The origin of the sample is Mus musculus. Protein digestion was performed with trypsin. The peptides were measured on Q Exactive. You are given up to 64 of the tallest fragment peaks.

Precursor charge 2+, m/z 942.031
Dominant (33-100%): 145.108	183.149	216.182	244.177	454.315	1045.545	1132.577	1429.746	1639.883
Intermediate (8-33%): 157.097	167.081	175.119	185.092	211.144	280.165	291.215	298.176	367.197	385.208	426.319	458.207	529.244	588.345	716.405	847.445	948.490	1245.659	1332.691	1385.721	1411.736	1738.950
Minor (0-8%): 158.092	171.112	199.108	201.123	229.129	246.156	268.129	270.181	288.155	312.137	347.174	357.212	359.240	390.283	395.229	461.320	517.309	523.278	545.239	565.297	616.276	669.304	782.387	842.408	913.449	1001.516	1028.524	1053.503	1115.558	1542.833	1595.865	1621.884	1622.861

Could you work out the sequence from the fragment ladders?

From precursor m/z 942.031 and charge 2+, the neutral mass comes to 1882.047 Da.

From a start of water plus a proton (19.018), the y ions read from the C-terminal end:
y1 175.119: +156.101 = R
y2 246.156: +71.037 = A
y3 359.240: +113.084 = L/I
y5 517.309: +158.069 = maybe A + S, or G + T; order not shown
y6 588.345: +71.036 = A
y7 716.405: +128.060 = Q
y8 847.445: +131.040 = M
y9 948.490: +101.045 = T
y10 1045.545: +97.055 = P
y11 1132.577: +87.032 = S
y12 1245.659: +113.082 = L/I
y13 1332.691: +87.032 = S
y14 1429.746: +97.055 = P
y15 1542.833: +113.087 = L/I
y16 1639.883: +97.050 = P
Delta (MH+ - last y): 243.17 = V with the terminal +144.10

b series (read from the N-terminus; start 1.007, a proton):
b1 244.177: +243.170 = V with the terminal +144.10
b3 454.315: +210.138 = maybe L/I + P; order not shown

Result: [iTRAQ4plex]-VPLPSLSPTMQA<gap 158.069>LAR, incomplete where a mass is shown. Mass does not tell L from I, so L stands for either.

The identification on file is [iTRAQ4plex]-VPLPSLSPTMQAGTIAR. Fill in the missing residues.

GT weighs 158.069, for the gap of 158.069.
Calculated mass 1882.047 Da; observed 1882.047 Da.

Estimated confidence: firm
Annotated peaks: 1429.75 (y14), 1045.55 (y10), 145.11 (tag ion), 1639.88 (y16), 1132.58 (y11), 244.18 (b1), 183.15 (internal-PL-CO), 454.32 (b3), 216.18 (a1), 175.12 (y1), 185.09 (internal-PS), 1332.69 (y13), 280.17 (internal-LPS-H2O), 385.21 (internal-PSLS), 211.14 (internal-PL), 588.35 (y6), 1245.66 (y12), 298.18 (internal-LPS), 847.45 (y8), 167.08 (internal-PS-H2O), 157.10 (internal-PS-CO), 426.32 (a3), 716.41 (y7), 458.21 (internal-PTMQ), 948.49 (y9), 1411.74 (y14-H2O), 529.24 (internal-PTMQA), 517.31 (y5), 1542.83 (y15), 1028.52 (y10-NH3), 246.16 (y2), 1621.88 (y16-H2O), 395.23 (internal-PLPS), 201.12 (internal-SL), 359.24 (y3), 229.13 (y2-NH3), 523.28 (y10^2), 288.16 (internal-SLS), 1115.56 (y11-NH3), 199.11 (internal-PT), 1622.86 (y16-NH3), 158.09 (y1-NH3), 171.11 (internal-PT-CO)